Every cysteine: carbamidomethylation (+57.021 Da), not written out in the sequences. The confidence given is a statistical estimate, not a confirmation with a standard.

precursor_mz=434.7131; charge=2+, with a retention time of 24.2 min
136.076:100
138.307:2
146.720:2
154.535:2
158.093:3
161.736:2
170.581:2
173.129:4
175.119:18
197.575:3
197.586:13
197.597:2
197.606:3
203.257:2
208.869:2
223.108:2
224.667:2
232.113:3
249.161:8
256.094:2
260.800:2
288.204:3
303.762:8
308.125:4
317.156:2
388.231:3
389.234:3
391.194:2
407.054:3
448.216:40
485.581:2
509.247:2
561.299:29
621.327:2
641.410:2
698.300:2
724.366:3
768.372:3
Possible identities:
* SGYLGSER - secure
Modified residues: none
Formula: C36H57N11O14
Calculated mass: 867.4086 Da
Precursor error: +3.5 ppm
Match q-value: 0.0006
From protein: Ezrin (EZR, F7BPT4)
Position in protein: 222-229
Protein's organism: Equus caballus
Measured neutral mass: 867.412 Da
Fragment ions: 136.076 Y immonium | 158.093 y1-NH3 | 175.119 y1 | 308.125 b3 | 391.194 y3 | 448.216 y4 | 561.299 y5 | 724.366 y6

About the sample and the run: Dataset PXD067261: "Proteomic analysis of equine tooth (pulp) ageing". The sample was prepared from Equus caballus. The sample: material: dental pulp of cheek tooth; extract: guanidine hydrochloride extract. Digest: trypsin. Mass spectrometer: Q Exactive HF.